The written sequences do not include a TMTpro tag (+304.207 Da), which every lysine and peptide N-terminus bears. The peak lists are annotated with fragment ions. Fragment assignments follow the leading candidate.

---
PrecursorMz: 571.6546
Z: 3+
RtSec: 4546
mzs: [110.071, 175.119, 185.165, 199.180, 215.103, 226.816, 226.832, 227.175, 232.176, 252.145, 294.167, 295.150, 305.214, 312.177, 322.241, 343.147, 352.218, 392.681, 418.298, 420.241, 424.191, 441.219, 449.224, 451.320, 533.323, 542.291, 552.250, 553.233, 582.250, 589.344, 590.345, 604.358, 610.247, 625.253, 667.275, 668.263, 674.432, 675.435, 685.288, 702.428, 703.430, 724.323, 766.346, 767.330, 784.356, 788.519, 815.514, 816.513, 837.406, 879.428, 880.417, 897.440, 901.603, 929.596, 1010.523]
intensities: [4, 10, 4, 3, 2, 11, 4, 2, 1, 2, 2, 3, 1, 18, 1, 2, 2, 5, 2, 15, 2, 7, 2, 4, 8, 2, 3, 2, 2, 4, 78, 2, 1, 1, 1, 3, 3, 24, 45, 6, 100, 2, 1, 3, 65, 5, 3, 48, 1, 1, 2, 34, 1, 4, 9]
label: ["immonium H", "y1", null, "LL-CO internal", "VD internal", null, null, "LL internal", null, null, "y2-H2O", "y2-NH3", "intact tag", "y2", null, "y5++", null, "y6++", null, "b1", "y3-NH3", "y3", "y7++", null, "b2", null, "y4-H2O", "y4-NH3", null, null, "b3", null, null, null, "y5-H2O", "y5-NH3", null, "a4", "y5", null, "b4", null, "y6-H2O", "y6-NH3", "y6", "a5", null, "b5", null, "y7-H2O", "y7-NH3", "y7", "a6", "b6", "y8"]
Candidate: DLGLLIVDEEHR - confident
Modifications: only the fixed ones | Calculated mass: 1711.9429 Da | Bond coverage: 10 of 11 | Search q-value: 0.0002 | Precursor neutral mass: 1711.942 Da

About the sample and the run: Protease for the digest: trypsin. Instrument: Orbitrap Fusion Lumos.